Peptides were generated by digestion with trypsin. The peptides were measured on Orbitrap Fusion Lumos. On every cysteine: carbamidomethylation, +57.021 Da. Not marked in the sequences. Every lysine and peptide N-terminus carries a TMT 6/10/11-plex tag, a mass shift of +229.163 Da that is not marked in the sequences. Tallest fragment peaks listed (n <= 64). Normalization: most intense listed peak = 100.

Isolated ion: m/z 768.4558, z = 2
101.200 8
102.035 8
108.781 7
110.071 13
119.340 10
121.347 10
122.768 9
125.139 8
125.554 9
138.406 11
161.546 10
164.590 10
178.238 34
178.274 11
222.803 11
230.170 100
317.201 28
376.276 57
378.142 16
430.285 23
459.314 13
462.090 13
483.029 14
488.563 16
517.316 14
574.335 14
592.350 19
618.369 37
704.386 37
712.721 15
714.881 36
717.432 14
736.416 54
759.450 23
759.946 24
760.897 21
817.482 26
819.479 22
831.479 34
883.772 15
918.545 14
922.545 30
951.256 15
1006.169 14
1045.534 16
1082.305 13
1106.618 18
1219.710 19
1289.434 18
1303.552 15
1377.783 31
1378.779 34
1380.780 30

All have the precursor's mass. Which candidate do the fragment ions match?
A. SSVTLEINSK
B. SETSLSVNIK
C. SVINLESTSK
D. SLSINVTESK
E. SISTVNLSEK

The answer is SISTVNLSEK, option E.

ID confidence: 99%
Peaks accounted for: 376.276 = y1, 592.350 = y3, 819.479 = y5, 918.545 = y6, 1106.618 = y8, 1219.710 = y9, 317.201 = b1, 430.285 = b2, 517.316 = b3, 618.369 = b4, 717.432 = b5, 831.479 = b6, 574.335 = y3-H2O, 759.450 = p-H2O 2+, 759.946 = p-NH3 2+, 230.170 = cleaved tag